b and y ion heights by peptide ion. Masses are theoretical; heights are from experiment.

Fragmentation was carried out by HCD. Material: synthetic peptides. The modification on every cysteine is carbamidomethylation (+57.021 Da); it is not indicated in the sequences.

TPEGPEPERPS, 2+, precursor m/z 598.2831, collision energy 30
* 199.108 350 [b2]
* 203.103 130 [y2]
* 328.150 240 [b3]
* 385.172 160 [b4]
* 406.201 100 [y7(2+)]
* 499.233 80 [y9(2+)]
* 547.759 1000 [y10(2+)]
* 585.299 550 [y5]
* 811.394 430 [y7]
* 868.416 690 [y8]
* 997.458 280 [y9]

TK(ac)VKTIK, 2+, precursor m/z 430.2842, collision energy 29
* 147.113 1000 [y1]
* 260.197 60 [y2]
* 272.160 470 [b2]
* 361.245 190 [y3]
* 371.229 270 [b3]
* 379.760 220 [y6(2+)]
* 489.340 140 [y4]
* 588.408 650 [y5]
* 600.372 170 [b5]
* 713.456 140 [b6]
* 758.513 50 [y6]

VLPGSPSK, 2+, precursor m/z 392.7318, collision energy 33
* 147.113 170 [y1]
* 213.160 150 [b2]
* 234.145 120 [y2]
* 286.656 740 [y6(2+)]
* 331.198 680 [y3]
* 418.230 190 [y4]
* 475.251 380 [y5]
* 572.304 1000 [y6]
* 685.388 20 [y7]

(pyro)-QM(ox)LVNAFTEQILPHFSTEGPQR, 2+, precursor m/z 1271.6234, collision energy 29
* 175.119 40 [y1]
* 259.075 30 [b2]
* 372.159 140 [b3]
* 400.230 20 [y3]
* 457.252 170 [y4]
* 471.227 130 [b4]
* 585.270 80 [b5]
* 656.307 510 [b6]
* 687.342 40 [y6]
* 774.374 140 [y7]
* 803.376 140 [b7]
* 870.439 30 [y15(2+)]
* 904.423 40 [b8]
* 921.442 100 [y8]
* 943.973 50 [y16(2+)]
* 979.492 30 [y17(2+)]
* 1033.466 20 [b9]
* 1036.513 50 [y18(2+)]
* 1058.501 50 [y9]
* 1086.048 20 [y19(2+)]
* 1155.554 1000 [y10]
* 1161.525 20 [b10]
* 1268.638 280 [y11]
* 1274.609 110 [b11]
* 1381.722 70 [y12]
* 1387.693 10 [b12]
* 1509.781 60 [y13]
* 1621.804 10 [b14]
* 1638.823 40 [y14]
* 1739.871 50 [y15]
* 1768.873 20 [b15]
* 1886.940 30 [y16]
* 1957.977 10 [y17]

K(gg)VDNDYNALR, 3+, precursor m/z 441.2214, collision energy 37
* 175.119 560 [y1]
* 288.203 210 [y2]
* 342.214 190 [b2]
* 359.240 430 [y3]
* 457.241 170 [b3]
* 473.283 1000 [y4]
* 571.283 70 [b4]
* 636.346 170 [y5]
* 686.310 200 [b5]
* 751.373 30 [y6]

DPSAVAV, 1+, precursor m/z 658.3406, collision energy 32
* 189.123 125 [y2]
* 213.087 194 [b2]
* 288.192 28 [y3]
* 300.119 375 [b3]
* 371.156 1000 [b4]
* 470.225 708 [b5]
* 541.262 361 [b6]

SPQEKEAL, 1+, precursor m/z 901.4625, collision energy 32
* 185.092 140 [b2]
* 313.151 260 [b3]
* 442.193 730 [b4]
* 460.277 490 [y4]
* 570.288 510 [b5]
* 589.319 220 [y5]
* 699.331 1000 [b6]
* 717.378 50 [y6]
* 770.368 620 [b7]
* 814.430 150 [y7]

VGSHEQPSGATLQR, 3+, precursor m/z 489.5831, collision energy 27
* 157.097 70 [b2]
* 175.119 60 [y1]
* 208.634 20 [y3(2+)]
* 259.158 80 [y4(2+)]
* 294.677 20 [y5(2+)]
* 303.178 170 [y2]
* 319.648 80 [b6(2+)]
* 368.175 80 [b7(2+)]
* 381.188 30 [b4]
* 411.691 190 [b8(2+)]
* 415.230 420 [y8(2+)]
* 416.262 270 [y3]
* 440.201 110 [b9(2+)]
* 475.720 70 [b10(2+)]
* 510.231 70 [b5]
* 517.309 550 [y4]
* 526.244 30 [b11(2+)]
* 588.346 190 [y5]
* 612.310 20 [y11(2+)]
* 638.289 680 [b6]
* 645.368 1000 [y6]
* 646.815 20 [b13(2+)]
* 655.826 30 [y12(2+)]
* 684.337 210 [y13(2+)]
* 732.400 260 [y7]
* 822.374 40 [b8]
* 829.453 140 [y8]
* 879.396 90 [b9]
* 950.433 60 [b10]
* 957.511 10 [y9]
* 1086.554 10 [y10]

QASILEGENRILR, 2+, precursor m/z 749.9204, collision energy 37
* 175.119 1000 [y1]
* 200.103 591 [b2]
* 287.135 437 [b3]
* 288.203 141 [y2]
* 400.219 113 [b4]
* 401.287 155 [y3]
* 429.251 563 [y7(2+)]
* 493.773 42 [y8(2+)]
* 550.315 99 [y9(2+)]
* 557.388 42 [y4]
* 606.857 70 [y10(2+)]
* 650.373 155 [y11(2+)]
* 662.865 28 [b12(2+)]
* 671.431 155 [y5]
* 685.891 169 [y12(2+)]
* 828.410 28 [b8]
* 857.495 197 [y7]
* 986.538 141 [y8]
* 1098.554 85 [b10]
* 1099.622 183 [y9]
* 1211.638 28 [b11]
* 1212.706 56 [y10]
* 1299.738 85 [y11]
* 1324.722 99 [b12]
* 1370.775 14 [y12]